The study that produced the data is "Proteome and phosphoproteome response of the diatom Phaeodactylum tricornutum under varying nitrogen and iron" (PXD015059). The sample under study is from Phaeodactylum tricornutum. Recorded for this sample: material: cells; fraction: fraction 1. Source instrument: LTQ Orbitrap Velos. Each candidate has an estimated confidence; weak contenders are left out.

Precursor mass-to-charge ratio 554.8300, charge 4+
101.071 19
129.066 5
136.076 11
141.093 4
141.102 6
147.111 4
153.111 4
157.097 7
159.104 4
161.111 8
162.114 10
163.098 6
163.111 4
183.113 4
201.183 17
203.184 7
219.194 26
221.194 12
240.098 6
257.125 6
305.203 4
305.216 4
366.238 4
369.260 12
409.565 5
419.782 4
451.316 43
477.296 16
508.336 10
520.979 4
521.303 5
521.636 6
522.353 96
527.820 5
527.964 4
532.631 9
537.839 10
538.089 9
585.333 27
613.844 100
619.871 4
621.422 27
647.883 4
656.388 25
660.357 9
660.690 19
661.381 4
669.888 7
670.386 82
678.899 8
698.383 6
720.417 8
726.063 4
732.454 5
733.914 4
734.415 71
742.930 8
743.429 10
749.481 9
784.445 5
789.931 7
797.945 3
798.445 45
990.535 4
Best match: (itraq8)-K(itraq8)TDTDGLQQVAK(itraq8) (confidence 0.99)
PTMs: an iTRAQ 8-plex tag on the N-terminus, an iTRAQ 8-plex tag on K1 and an iTRAQ 8-plex tag on K12
Error: -1.4 ppm
Bonds covered: 11 of 11
Order not fixed by the main ion series: none
Fragment matches: {"451.316": "y(1)", "522.353": "y(2)", "621.422": "y(3)", "749.481": "y(4)", "369.260": "b(1)(2+)", "419.782": "b(2)(2+)", "477.296": "b(3)(2+)", "527.820": "b(4)(2+)", "585.333": "b(5)(2+)", "613.844": "b(6)(2+)", "670.386": "b(7)(2+)", "734.415": "b(8)(2+)", "798.445": "b(9)(2+)", "732.454": "y(4)-NH3", "661.381": "b(7)-H2O(2+)", "789.931": "b(9)-NH3(2+)", "257.125": "int QQ", "101.071": "immonium Q", "305.216": "intact tag"}